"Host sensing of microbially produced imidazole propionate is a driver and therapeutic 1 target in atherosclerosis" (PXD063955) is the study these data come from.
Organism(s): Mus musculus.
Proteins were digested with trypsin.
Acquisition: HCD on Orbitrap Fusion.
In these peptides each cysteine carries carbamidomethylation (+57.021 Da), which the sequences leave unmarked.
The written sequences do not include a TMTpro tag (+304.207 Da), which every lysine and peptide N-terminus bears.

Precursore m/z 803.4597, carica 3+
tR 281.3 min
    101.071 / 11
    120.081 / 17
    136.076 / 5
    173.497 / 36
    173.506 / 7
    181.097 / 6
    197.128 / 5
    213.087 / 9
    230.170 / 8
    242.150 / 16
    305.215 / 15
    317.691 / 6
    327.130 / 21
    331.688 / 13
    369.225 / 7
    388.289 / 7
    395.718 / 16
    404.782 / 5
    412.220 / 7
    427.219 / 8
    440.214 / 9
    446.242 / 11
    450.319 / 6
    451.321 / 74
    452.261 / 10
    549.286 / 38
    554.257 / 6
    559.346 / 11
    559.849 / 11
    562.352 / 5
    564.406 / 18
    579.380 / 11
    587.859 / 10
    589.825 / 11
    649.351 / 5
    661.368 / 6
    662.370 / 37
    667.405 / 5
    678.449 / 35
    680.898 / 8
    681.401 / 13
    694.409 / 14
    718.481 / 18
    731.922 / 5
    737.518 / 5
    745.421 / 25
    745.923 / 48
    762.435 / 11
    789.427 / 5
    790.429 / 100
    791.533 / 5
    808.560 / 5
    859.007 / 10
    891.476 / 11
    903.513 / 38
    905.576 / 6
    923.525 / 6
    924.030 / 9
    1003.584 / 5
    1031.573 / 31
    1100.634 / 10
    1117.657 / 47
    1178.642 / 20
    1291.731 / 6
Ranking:
- EDIQIQFLPDNINIK	0.99
Modifications: only the fixed ones
Chemical formula: C97[13C]14H180N22[15N]4O32
Calculated mass: 2407.3608 Da
Error: -1.5 ppm
Intensity explained: 59%
Bond coverage: 12 of 14
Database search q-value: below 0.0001
From protein: NudC domain-containing protein 1 (Nudcd1, Q6PIP5)
Order not fixed by the main ion series: E1-D2, P9-D10
Ions assigned:
    101.071 / 11 [Q immonium]
    120.081 / 17 [F immonium]
    136.076 / 5 [unknown]
    173.497 / 36 [unknown]
    173.506 / 7 [unknown]
    181.097 / 6 [unknown]
    197.128 / 5 [unknown]
    213.087 / 9 [int PD]
    230.170 / 8 [unknown]
    242.150 / 16 [int IQ]
    305.215 / 15 [cleaved tag]
    317.691 / 6 [unknown]
    327.130 / 21 [int PDN]
    331.688 / 13 [unknown]
    369.225 / 7 [unknown]
    388.289 / 7 [unknown]
    395.718 / 16 [unknown]
    404.782 / 5 [unknown]
    412.220 / 7 [unknown]
    427.219 / 8 [unknown]
    440.214 / 9 [int LPDN]
    446.242 / 11 [unknown]
    450.319 / 6 [unknown]
    451.321 / 74 [y1]
    452.261 / 10 [unknown]
    549.286 / 38 [b2]
    554.257 / 6 [int PDNIN]
    559.346 / 11 [unknown]
    559.849 / 11 [unknown]
    562.352 / 5 [unknown]
    564.406 / 18 [y2]
    579.380 / 11 [unknown]
    587.859 / 10 [unknown]
    589.825 / 11 [unknown]
    649.351 / 5 [unknown]
    661.368 / 6 [unknown]
    662.370 / 37 [b3]
    667.405 / 5 [unknown]
    678.449 / 35 [y3]
    680.898 / 8 [y9-NH3^2]
    681.401 / 13 [unknown]
    694.409 / 14 [unknown]
    718.481 / 18 [unknown]
    731.922 / 5 [unknown]
    737.518 / 5 [unknown]
    745.421 / 25 [unknown]
    745.923 / 48 [unknown]
    762.435 / 11 [a4]
    789.427 / 5 [unknown]
    790.429 / 100 [b4]
    791.533 / 5 [y4]
    808.560 / 5 [unknown]
    859.007 / 10 [unknown]
    891.476 / 11 [unknown]
    903.513 / 38 [b5]
    905.576 / 6 [y5]
    923.525 / 6 [unknown]
    924.030 / 9 [unknown]
    1003.584 / 5 [y6-NH3]
    1031.573 / 31 [b6]
    1100.634 / 10 [y7-NH3]
    1117.657 / 47 [y7]
    1178.642 / 20 [b7]
    1291.731 / 6 [b8]